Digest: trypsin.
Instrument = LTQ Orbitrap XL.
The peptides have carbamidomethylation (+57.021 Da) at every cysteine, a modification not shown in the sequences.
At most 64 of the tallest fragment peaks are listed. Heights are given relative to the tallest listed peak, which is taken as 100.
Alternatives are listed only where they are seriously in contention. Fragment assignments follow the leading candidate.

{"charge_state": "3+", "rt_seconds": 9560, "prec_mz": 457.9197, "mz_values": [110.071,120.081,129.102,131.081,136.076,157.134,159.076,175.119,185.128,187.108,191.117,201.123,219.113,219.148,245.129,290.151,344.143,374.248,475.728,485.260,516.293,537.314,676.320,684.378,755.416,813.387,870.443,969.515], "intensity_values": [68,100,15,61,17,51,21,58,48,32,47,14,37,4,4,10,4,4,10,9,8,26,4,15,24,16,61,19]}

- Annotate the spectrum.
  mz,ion
120.081,imm(F)
870.443,y7
175.119,y1
157.134,a2
185.128,b2
191.117,int(AF-CO)
219.113,int(AF)
537.314,y4
755.416,y6
969.515,y8
136.076,imm(Y)
684.378,y5
290.151,int(AAF)
485.260,y8^2+
374.248,y3

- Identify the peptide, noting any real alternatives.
  LAAFVDAFYAKR [high]

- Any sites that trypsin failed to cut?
  The sequence shows 1: after K11.

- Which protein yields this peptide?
  Queuine tRNA-ribosyltransferase (tgt, Q88PL7), residues 352 to 363.

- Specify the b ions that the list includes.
  b2.

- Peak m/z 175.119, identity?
  m/z 175.119 is assigned as y1, that is, the last residue (R), charge 1+.